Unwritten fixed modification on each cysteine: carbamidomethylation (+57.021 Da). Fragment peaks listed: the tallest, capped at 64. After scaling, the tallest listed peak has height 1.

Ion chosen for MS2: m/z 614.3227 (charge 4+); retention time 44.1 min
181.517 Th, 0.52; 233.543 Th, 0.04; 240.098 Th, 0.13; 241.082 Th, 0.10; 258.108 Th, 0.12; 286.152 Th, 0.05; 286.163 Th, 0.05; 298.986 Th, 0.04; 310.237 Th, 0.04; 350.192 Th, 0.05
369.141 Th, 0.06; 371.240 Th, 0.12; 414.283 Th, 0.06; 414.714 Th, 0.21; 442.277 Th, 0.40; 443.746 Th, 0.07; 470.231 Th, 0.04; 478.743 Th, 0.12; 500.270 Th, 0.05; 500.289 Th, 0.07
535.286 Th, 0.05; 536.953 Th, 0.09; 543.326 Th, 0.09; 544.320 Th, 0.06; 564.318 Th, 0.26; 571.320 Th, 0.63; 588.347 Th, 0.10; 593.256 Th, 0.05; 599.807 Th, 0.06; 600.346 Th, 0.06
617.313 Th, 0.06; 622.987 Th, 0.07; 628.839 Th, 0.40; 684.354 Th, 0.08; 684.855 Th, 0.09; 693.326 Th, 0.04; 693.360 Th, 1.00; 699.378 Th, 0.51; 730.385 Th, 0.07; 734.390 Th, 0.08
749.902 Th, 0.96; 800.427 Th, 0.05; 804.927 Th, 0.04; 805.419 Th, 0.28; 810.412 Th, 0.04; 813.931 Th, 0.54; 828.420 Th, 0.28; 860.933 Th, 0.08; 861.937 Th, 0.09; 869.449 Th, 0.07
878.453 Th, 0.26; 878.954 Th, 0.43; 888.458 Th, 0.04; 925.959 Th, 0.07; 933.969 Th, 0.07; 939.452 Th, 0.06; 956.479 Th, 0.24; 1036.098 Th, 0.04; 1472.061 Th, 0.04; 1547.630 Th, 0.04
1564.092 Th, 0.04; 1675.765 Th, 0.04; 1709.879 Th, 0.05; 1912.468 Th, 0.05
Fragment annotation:
* 544.320 = y4+
* 730.385 = y6+ +GE
* 443.746 = y7++ +R
* 500.289 = y8++ +L
* 564.318 = y9++ +Q
* 628.839 = y10++ +E
* 693.360 = y11++ +E
* 749.902 = y12++ +L
* 500.270 = y12+++
* 813.931 = y13++ +Q
* 878.453 = y14++ +E
* 371.240 = b3+ +RLT
* 442.277 = b4+ +A
* 571.320 = b5+ +E
* 286.163 = b5++
* 699.378 = b6+ +Q
* 350.192 = b6++
* 828.420 = b7+ +E
* 414.714 = b7++
* 956.479 = b8+ +Q
* 478.743 = b8++
* 535.286 = b9++ +L
* 599.807 = b10++ +E
* 286.152 = y2-NH3+
* 684.354 = y11-H2O++
* 804.927 = y13-H2O++
* 805.419 = y13-NH3++
* 933.969 = y15-NH3++
* 810.412 = b7-H2O+
* 939.452 = b8-NH3+
* 470.231 = b8-NH3++
* 414.283 = a4+
* 543.326 = a5+
* 800.427 = a7+
* 240.098 = int EQ-H2O
* 258.108 = int EQ
* 684.855 = y11-H2O++ M+1
* 878.954 = y14++ M+1
Proposed peptides:
1. RLTAEQEQLEEQLRGELQQR [firm, 99%]
Modifications: none
Elemental formula: C101H172N34O37
Monoisotopic mass: 2453.2623 Da
Mass error: -0.2 ppm
Matched intensity: 80%
Bond coverage: 13 of 19
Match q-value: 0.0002
Protein: Uncharacterized protein (CHLRE_14g630200v5, A0A2K3CYM6)
Protein positions: 225-244
Species: Chlamydomonas reinhardtii
Precursor neutral mass: 2453.262 Da
Residues the ladder does not order: R1-T3, G15-E16, L17-R20

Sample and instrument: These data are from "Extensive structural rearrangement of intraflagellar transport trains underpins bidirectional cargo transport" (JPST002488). Taxonomy: Chlamydomonas reinhardtii. Sample details: strain: CC-4422 (dhc1b-3, mt+); genotype: dhc1b-3 temperature-sensitive dynein-2 heavy chain mutant; material: cilia; treatment: 34 °C for 10 hours, in situ DSSO cross-linking; medium: Tris-acetate-phosphate (TAP); extract: DSSO cross-linked peptides, size exclusion chromatography fraction; fraction: SEC C4. The protein sample was treated with trypsin for digestion. Acquisition instrument: Orbitrap Eclipse.